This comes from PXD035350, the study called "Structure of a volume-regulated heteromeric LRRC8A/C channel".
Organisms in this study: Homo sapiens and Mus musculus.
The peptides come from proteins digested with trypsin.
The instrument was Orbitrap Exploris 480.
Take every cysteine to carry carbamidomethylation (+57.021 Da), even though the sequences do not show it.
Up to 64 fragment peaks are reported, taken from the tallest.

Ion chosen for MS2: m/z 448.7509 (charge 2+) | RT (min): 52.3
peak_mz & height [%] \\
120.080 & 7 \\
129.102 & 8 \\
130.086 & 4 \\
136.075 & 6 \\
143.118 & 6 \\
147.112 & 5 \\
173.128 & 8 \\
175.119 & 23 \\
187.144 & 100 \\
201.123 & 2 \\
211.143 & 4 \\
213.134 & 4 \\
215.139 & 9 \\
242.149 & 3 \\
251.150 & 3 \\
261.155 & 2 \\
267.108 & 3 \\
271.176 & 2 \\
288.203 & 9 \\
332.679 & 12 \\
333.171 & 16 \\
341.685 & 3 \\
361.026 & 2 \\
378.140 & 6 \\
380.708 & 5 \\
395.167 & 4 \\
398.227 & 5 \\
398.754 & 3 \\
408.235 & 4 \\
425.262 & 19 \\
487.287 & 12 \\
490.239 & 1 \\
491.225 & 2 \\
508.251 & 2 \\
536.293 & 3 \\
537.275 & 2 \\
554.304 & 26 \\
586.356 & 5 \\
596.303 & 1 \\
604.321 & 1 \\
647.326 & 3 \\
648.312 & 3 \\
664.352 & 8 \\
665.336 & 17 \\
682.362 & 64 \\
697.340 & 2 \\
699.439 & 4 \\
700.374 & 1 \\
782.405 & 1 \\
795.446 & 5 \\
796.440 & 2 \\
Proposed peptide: TLQEHLR
How sure: confident, 99%
Other contenders: -
Mods: none | Calculated mass: 895.4876 Da | Backbone bonds with an ion: 6 of 6 | Neutral mass: 895.487 Da
Peak assignments: 175.119 [y1]; 187.144 [a2]; 215.139 [b2]; 242.149 [LQ internal]; 251.150 [HL internal]; 267.108 [EH internal]; 271.176 [y2-NH3]; 288.203 [y2]; 332.679 [y5-H2O++]; 333.171 [y5-NH3++]; 341.685 [y5++]; 395.167 [QEH internal]; 398.227 [y6++]; 408.235 [y3-NH3]; 425.262 [y3]; 508.251 [LQEH internal]; 536.293 [y4-H2O]; 537.275 [y4-NH3]; 554.304 [y4]; 664.352 [y5-H2O]; 665.336 [y5-NH3]; 682.362 [y5]; 795.446 [y6]